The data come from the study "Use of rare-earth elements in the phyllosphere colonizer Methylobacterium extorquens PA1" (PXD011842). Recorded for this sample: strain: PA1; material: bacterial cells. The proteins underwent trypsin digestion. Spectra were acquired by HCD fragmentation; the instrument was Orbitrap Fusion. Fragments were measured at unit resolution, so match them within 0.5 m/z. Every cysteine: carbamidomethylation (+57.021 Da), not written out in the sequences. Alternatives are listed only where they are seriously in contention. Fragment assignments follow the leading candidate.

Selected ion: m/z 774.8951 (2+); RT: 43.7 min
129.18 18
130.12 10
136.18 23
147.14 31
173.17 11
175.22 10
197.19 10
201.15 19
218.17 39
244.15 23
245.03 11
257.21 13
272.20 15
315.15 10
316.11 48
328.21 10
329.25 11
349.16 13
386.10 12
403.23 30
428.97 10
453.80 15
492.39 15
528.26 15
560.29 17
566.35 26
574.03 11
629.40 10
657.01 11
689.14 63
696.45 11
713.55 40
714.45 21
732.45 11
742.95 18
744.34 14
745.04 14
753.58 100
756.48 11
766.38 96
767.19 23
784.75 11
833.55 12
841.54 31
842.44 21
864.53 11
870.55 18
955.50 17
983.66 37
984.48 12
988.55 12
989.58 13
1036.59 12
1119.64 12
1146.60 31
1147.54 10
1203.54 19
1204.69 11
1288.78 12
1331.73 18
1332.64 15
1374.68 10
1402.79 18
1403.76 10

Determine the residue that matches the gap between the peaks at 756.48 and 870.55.
A difference of 114.07 is observed; it matches asparagine (N), residue mass 114.04.

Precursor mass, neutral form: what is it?
From (m/z − 1.00728) × 2 we get 1547.776 Da.

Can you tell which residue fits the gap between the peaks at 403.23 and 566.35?
The interval measures 163.12 and matches tyrosine (Y), residue mass 163.06.

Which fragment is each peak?
y1 +K (147.14), y2 +A (218.17), y4 +GQ (403.23), y5 +Y (566.35), y13++ (689.14), b1 +[+43.0058]-E (173.17), b2 +A (244.15), b3 +A (315.15), b5 +GR (528.26), b7 +VE (756.48), b8 +N (870.55), b9 +I (983.66), b9++ (492.39), b10 +Y (1146.60), b10++ (574.03), b11 +G (1203.54), b12 +Q (1331.73), b13 +A (1402.79), y1-H2O (129.18), y2-NH3 (201.15), y3-H2O (328.21), y3-NH3 (329.25), a9 (955.50), a13 (1374.68), imm. Y (136.18), b9 13C (984.48), b10 13C (1147.54), b11 13C (1204.69), b12 13C (1332.64), b13 13C (1403.76)

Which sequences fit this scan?
[+43.0058]-EAAGRVENIYGQAK
Confidence: good
Close rivals: n/a

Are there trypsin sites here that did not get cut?
Yes, 1: after R5.

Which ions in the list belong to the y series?
y1, y2, y4, y5 and y13.

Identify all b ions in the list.
b1, b2, b3, b5, b7, b8, b9, b10, b11, b12 and b13.